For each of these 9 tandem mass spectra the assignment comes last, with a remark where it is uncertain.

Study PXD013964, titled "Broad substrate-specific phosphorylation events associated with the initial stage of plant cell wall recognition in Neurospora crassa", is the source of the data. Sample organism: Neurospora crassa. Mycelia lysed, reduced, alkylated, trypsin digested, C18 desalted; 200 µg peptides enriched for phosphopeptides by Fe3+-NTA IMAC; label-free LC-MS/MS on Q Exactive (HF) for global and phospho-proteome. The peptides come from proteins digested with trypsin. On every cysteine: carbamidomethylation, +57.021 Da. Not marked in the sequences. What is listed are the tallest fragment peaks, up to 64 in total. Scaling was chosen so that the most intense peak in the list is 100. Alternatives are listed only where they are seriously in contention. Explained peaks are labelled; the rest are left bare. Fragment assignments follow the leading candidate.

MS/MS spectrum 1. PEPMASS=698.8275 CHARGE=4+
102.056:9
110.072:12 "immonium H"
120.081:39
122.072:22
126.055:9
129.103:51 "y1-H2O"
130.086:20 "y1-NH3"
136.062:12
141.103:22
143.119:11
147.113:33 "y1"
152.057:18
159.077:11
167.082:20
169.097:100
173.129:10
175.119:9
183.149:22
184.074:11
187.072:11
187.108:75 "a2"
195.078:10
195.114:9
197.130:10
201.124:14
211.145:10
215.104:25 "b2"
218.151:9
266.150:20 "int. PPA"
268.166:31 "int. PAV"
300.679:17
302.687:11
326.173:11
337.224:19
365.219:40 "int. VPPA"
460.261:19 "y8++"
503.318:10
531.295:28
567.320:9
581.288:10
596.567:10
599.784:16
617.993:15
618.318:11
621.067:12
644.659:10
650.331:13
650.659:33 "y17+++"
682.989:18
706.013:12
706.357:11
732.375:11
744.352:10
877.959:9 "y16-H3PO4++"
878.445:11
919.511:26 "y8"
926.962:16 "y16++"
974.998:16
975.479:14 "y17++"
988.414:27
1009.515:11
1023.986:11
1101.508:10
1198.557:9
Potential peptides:
1. DVPPAVPS[Phospho]PPSHSTRTS[Phospho]PPRPHSTK (25%)
2. DVPPAVPS[Phospho]PPS[Phospho]HSTRTSPPRPHSTK (15%)
3. DVPPAVPS[Phospho]PPSHS[Phospho]TRTSPPRPHSTK (10%)
Localization is not certain.

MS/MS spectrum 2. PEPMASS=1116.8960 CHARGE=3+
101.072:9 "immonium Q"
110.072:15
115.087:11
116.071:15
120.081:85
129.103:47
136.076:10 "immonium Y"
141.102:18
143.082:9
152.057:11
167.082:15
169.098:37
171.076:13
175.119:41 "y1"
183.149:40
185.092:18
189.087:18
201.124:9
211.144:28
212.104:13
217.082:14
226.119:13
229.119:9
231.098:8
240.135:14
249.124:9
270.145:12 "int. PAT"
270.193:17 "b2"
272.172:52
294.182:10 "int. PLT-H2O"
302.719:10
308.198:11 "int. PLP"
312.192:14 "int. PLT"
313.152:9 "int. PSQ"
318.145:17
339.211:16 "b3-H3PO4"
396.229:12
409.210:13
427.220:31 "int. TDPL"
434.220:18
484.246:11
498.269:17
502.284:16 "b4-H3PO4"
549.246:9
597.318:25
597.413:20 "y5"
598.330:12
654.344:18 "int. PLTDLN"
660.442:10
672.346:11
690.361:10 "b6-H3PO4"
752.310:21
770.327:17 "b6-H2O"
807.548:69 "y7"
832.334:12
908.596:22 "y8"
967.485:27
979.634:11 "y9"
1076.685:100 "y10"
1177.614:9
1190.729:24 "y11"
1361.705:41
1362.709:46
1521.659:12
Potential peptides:
1. RLS[Phospho]YSTPSQSTDTDPLTDLNPATPLPVLIR (60%)
2. RLSYST[Phospho]PSQSTDTDPLTDLNPATPLPVLIR (15%)
3. RLSYS[Phospho]TPSQSTDTDPLTDLNPATPLPVLIR (10%)
Localization is not certain.

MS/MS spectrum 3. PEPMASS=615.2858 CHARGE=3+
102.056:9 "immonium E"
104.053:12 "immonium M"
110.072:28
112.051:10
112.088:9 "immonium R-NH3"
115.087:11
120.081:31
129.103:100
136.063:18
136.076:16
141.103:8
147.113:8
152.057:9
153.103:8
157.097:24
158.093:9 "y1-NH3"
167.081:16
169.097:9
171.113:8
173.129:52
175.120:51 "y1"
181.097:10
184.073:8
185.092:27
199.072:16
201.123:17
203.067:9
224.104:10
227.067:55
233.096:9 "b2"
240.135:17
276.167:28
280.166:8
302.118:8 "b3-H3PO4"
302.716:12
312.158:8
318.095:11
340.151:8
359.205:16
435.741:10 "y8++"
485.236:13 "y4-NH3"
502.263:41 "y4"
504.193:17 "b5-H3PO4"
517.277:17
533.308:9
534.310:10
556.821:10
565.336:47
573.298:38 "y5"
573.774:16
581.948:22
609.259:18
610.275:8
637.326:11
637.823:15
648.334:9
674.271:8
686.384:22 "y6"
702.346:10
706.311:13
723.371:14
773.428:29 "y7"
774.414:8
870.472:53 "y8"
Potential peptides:
1. TMS[Phospho]MASTIAPSIAPTER (55%)
2. TMSMAST[Phospho]IAPSIAPTER (20%)
3. TMSMAS[Phospho]TIAPSIAPTER (10%)
Localization is not certain.

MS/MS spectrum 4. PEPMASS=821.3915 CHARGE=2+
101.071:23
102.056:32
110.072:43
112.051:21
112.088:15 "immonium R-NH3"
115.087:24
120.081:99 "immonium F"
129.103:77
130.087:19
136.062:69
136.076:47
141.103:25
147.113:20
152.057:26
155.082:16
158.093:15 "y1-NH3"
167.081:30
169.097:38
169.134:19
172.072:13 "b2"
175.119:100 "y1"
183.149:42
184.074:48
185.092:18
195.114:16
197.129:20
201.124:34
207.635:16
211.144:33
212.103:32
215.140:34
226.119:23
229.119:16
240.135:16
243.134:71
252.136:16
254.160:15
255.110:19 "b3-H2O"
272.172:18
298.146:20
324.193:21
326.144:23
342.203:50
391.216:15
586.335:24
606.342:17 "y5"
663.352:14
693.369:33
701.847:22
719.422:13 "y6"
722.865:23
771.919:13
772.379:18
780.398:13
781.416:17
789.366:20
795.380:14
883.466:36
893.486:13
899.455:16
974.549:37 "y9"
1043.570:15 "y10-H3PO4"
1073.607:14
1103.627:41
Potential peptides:
1. NGTDLS[Phospho]PSALANFVR (85%)
Precursor error: +7.6 ppm
Intensity explained: 19%
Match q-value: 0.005

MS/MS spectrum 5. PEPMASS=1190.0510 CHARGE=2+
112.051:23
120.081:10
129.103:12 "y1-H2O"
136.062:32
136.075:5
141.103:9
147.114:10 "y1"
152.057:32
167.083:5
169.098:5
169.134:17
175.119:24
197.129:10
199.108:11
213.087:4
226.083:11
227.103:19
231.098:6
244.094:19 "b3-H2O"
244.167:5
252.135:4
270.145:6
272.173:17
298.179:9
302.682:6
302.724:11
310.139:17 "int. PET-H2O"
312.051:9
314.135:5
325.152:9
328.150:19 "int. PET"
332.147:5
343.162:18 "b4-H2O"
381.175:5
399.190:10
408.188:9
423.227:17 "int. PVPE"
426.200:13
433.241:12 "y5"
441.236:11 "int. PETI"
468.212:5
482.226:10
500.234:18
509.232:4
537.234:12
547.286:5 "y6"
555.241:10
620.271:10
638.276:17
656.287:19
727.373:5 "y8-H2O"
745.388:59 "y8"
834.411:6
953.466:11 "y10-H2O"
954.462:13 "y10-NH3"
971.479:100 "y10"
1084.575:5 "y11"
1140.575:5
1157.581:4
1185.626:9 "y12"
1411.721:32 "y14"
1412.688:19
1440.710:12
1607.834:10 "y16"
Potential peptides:
1. SSSVTET[Phospho]PVPETIPEPTNGTGAK (50%)
2. S[Phospho]SSVTETPVPETIPEPTNGTGAK (20%)
3. SSS[Phospho]VTETPVPETIPEPTNGTGAK (10%)
4. SS[Phospho]SVTETPVPETIPEPTNGTGAK (5%)
Localization is not certain.

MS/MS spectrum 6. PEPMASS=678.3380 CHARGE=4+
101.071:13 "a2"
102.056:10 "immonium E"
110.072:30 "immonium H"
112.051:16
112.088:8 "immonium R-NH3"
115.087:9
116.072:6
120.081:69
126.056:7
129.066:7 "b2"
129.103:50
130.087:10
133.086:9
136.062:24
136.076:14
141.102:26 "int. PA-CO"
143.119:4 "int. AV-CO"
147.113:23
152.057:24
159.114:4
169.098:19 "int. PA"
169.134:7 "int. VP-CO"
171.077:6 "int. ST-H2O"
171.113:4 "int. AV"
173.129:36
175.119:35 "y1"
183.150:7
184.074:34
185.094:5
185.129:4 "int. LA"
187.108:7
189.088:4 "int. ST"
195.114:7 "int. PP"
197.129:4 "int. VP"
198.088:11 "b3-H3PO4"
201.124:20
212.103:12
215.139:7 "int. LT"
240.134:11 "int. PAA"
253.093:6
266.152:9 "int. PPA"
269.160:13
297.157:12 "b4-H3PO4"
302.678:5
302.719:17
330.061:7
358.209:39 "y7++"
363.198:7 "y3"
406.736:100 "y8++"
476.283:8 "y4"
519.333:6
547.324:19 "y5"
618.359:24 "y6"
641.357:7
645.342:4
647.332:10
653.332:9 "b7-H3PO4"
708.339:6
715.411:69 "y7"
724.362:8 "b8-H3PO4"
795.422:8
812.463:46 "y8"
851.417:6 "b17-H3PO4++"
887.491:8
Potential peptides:
1. AGS[Phospho]VENLAALLHM[Oxidation]HSTAVPPAALTSR (75%)
2. AGSVENLAALLHM[Oxidation]HS[Phospho]TAVPPAALTSR (15%)
3. AGSVENLAALLHM[Oxidation]HST[Phospho]AVPPAALTSR (10%)
Localization is not certain.

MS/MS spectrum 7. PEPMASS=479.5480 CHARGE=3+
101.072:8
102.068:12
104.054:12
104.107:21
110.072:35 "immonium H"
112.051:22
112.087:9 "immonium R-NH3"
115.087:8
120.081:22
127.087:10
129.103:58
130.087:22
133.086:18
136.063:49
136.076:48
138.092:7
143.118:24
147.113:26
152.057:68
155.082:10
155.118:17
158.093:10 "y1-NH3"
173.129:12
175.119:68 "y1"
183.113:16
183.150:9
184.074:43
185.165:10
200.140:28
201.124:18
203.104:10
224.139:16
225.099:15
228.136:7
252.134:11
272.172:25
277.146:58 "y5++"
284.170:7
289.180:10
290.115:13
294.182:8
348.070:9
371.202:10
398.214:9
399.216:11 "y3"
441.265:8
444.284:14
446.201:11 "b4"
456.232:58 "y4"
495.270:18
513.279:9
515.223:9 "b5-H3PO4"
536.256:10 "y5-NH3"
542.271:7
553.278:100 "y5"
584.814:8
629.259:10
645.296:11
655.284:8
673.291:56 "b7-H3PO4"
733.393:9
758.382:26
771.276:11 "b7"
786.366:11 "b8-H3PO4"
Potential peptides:
1. SRSDS[Phospho]TGLPGSHR (70%)
2. SRSDST[Phospho]GLPGSHR (25%)
Localization is not certain.

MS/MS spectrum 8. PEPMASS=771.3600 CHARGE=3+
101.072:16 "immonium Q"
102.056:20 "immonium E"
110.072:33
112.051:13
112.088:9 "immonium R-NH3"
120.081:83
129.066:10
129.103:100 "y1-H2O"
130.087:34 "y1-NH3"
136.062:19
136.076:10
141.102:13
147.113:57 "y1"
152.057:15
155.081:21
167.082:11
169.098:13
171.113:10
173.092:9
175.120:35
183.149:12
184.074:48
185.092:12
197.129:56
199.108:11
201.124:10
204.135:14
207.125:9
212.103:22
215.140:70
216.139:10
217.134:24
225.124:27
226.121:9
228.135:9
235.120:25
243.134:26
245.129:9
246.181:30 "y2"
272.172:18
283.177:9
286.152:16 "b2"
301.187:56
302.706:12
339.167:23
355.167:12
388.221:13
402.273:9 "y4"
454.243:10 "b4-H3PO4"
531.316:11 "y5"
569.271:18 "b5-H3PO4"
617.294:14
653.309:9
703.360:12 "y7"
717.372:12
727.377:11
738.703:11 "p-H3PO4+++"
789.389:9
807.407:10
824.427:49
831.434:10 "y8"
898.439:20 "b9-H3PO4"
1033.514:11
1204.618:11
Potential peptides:
1. RES[Phospho]VDGGSKPGM[Oxidation]ALQGDEGVVK (95%)
Precursor error: +2.9 ppm
Intensity explained: 28%

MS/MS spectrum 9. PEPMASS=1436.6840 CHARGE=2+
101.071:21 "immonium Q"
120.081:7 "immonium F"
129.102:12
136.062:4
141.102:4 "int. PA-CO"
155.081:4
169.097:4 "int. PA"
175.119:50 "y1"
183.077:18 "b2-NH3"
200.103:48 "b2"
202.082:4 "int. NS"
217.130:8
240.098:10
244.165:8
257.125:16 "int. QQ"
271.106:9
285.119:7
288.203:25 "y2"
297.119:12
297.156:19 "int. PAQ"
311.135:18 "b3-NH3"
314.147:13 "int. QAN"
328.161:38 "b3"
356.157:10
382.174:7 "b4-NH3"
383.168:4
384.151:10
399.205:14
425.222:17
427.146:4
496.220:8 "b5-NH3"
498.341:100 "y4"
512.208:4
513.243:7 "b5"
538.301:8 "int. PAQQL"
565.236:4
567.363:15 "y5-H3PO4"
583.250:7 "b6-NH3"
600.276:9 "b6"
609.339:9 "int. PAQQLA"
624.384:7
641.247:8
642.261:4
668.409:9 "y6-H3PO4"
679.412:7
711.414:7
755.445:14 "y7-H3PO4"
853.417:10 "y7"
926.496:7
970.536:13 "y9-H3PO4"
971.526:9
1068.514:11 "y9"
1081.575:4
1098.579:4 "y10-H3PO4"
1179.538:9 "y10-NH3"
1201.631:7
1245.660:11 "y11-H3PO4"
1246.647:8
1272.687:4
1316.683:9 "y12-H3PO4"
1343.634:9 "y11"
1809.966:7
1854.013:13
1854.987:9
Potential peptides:
1. AQQANSSSFPAQQLAFQSQSTS[Phospho]PILR (98%)
Precursor error: -0.6 ppm
Intensity explained: 70%